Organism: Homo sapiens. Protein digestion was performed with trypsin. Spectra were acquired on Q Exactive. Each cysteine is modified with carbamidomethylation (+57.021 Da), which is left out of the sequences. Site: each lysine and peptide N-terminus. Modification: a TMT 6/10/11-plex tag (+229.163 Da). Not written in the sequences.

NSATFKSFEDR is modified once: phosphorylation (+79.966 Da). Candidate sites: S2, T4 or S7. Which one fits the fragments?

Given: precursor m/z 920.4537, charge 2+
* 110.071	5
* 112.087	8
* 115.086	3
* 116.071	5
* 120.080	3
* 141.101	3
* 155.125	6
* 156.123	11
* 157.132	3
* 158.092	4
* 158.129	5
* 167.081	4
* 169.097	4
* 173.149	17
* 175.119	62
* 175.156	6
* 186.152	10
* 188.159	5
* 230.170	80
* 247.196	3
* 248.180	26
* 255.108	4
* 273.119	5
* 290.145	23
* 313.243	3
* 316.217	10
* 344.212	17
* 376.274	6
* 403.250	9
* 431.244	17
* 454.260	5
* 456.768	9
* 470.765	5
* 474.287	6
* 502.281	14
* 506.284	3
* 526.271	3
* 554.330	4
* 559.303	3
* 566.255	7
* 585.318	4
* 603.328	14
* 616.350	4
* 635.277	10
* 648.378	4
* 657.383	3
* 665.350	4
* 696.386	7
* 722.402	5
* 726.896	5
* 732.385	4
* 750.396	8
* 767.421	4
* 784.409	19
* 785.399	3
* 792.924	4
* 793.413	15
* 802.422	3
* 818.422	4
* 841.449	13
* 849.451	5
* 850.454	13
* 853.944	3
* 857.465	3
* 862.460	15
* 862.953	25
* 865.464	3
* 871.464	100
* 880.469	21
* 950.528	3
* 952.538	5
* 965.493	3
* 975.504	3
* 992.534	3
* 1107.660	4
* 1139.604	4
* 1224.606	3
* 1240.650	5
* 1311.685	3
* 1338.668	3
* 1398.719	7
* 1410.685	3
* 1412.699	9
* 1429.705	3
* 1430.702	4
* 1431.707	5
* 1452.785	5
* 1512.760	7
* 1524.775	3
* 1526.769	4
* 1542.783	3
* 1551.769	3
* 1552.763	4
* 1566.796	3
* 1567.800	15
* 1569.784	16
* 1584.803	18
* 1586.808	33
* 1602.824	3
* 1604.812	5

NSATFKS[+79.9663]FEDR, modified at S7. The ion evidence from b4 at 603.328, b5 at 750.396 and b6 at 1107.660 matches a modified S7 and not a modification on T4. Judged by b2 at 431.244, b3 at 502.281 and b4 at 603.328, the fit is to S7 and not to S2.

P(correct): 99%
Fragment matches: 871.46 parent-H3PO4++, 230.17 whole tag, 175.12 y1, 290.15 y2, 784.41 b10-H3PO4++, 344.21 b1, 431.24 b2, 1567.80 b10-H3PO4, 603.33 b4, 502.28 b3, 316.22 a1, 635.28 y5-H3PO4, 403.25 a2, 750.40 b5, 112.09 imm R-NH3, 566.26 y4, 1398.72 y10-H3PO4, 474.29 a3, 1240.65 y8-H3PO4, 722.40 a5, 1452.79 b9-H3PO4, 273.12 y2-NH3, 726.90 b9-H3PO4++, 1107.66 b6, 554.33 b6++, 732.39 b5-H2O, 158.09 y1-NH3, 1139.60 y7-H3PO4, 585.32 b4-H2O, 992.53 y6-H3PO4, 1311.69 y9-H3PO4, 120.08 imm F